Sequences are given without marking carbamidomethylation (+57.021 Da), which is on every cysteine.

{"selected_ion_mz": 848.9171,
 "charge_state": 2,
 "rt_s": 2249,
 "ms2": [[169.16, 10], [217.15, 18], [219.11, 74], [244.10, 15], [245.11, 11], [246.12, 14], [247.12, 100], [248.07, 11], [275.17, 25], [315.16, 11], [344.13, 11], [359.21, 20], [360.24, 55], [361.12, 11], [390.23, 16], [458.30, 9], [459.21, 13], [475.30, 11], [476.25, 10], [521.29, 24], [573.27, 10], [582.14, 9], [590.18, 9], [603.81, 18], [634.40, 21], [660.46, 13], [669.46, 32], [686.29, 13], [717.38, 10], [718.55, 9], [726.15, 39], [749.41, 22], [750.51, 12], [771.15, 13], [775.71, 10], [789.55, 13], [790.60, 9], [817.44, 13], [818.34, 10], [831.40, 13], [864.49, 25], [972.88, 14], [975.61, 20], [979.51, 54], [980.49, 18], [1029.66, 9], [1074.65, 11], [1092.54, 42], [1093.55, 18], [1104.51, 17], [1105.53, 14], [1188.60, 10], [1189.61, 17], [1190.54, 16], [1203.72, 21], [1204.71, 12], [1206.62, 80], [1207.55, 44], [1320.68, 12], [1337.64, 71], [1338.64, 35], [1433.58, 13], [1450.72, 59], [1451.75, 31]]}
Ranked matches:
1) FVLMNLDDDIMDKK, near certain
Mods: none
Molecular formula: C74H121N17O24S2
Calculated monoisotopic mass: 1695.8212 Da
Precursor error: -0.9 ppm
Backbone bonds with an ion: 11 of 13
Observed mass: 1695.820 Da
Order not fixed by the main ion series: F1-V2
Peak annotations: 219.11 is a2 | 247.12 is b2 | 275.17 is y2 | 360.24 is b3 | 361.12 is b3 isotope | 390.23 is y3 | 521.29 is y4 | 603.81 is y10^2+ | 634.40 is y5 | 669.46 is y11^2+ | 726.15 is y12^2+ | 749.41 is y6 | 750.51 is y6 isotope | 864.49 is y7 | 979.51 is y8 | 980.49 is y8 isotope | 1092.54 is y9 | 1093.55 is y9 isotope | 1188.60 is y10-H2O | 1189.61 is y10-NH3 | 1190.54 is y10-NH3 isotope | 1206.62 is y10 | 1207.55 is y10 isotope | 1337.64 is y11 | 1338.64 is y11 isotope | 1450.72 is y12 | 1451.75 is y12 isotope

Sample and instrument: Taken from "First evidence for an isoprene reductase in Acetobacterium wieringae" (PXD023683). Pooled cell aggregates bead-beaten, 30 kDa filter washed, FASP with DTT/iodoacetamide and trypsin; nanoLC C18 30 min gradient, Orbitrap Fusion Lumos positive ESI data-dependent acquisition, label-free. Sample conditions: organism: enrichment culture (Acetobacterium wieringae and Comamonas sp.); material: cells; medium: H2/bicarbonate minimal medium; treatment: isoprene; time: 10 days. Cleavage enzyme: trypsin. Note that the data were acquired on Orbitrap Fusion Lumos with HCD fragmentation. Fragment m/z values are accurate only to about 0.5.